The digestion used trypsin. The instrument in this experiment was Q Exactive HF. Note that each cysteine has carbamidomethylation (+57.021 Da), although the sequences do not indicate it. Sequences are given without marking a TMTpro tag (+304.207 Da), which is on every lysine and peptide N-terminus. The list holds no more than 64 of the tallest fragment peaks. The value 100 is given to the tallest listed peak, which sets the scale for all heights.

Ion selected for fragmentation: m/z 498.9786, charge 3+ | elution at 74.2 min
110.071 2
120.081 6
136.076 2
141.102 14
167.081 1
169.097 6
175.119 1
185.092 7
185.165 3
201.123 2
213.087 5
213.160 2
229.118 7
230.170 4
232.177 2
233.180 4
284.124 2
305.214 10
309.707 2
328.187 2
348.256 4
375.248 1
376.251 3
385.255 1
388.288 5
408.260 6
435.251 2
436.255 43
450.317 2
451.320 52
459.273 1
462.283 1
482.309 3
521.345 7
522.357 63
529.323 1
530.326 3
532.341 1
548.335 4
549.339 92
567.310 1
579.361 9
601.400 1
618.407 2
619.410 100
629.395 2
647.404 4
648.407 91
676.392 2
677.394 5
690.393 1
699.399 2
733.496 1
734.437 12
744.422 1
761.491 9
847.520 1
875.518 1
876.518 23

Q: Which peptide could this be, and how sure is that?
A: MLVIDPAK
Confidence: firm
Competing matches: -

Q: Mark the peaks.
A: 451.320 y1 | 522.357 y2 | 619.410 y3 | 734.437 y4 | 847.520 y5 | 436.255 b1 | 549.339 b2 | 648.407 b3 | 761.491 b4 | 876.518 b5 | 601.400 y3-H2O | 408.260 a1 | 521.345 a2 | 733.496 a4 | 141.102 PA-CO internal | 169.097 PA internal | 185.092 DP-CO internal | 185.165 LV-CO internal | 201.123 ID-CO internal | 213.087 DP internal | 213.160 LV internal | 229.118 ID internal | 284.124 DPA internal | 328.187 VID internal | 305.214 tag ion